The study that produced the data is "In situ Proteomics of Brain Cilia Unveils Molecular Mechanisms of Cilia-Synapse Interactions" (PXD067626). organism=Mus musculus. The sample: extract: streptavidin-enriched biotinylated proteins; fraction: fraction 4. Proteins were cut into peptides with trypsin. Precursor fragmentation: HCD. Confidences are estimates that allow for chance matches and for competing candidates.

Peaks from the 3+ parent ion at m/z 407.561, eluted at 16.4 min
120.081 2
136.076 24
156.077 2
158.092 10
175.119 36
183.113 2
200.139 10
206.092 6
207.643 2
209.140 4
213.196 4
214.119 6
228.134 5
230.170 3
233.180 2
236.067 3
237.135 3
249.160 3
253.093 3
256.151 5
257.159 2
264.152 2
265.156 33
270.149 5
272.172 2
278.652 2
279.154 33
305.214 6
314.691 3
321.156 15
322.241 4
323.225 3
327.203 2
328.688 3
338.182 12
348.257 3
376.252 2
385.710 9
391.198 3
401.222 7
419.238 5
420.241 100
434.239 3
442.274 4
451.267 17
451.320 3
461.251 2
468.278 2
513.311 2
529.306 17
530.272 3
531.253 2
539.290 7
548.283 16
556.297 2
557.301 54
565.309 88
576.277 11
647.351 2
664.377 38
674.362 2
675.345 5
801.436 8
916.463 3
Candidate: [+304.2071]-N[+0.9840]HVNLYR (prob. 99%)
PTMs: a TMTpro tag on the N-terminus and deamidation on N1
Molecular formula: C48[13C]7H86N14[15N]2O15
Share of listed intensity explained: 80%
Cleavages seen: 6 of 6
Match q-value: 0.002
Protein match: Phospholipid-transporting ATPase IA (Atp8a1, P70704)
Location: 1117-1123
Measured neutral mass: 1219.661 Da
Peak assignments:
ion	m/z
Imm-Y	136.076
y1-NH3	158.092
y1	175.119
internal-NL-CO	200.139
internal-HV-CO	209.140
internal-VN	214.119
internal-NL	228.134
internal-HV	237.135
b2-H2O++	270.149
b2++	279.154
cleaved tag	305.214
y2-NH3	321.156
internal-VNL	327.203
b3++	328.688
y2	338.182
b4++	385.710
internal-NLY	391.198
y6++	401.222
b1	420.241
y3-NH3	434.239
y3	451.267
a2	529.306
b2-H2O	539.290
y4-NH3	548.283
b2	557.301
y4	565.309
y5-NH3	647.351
y5	664.377
y6	801.436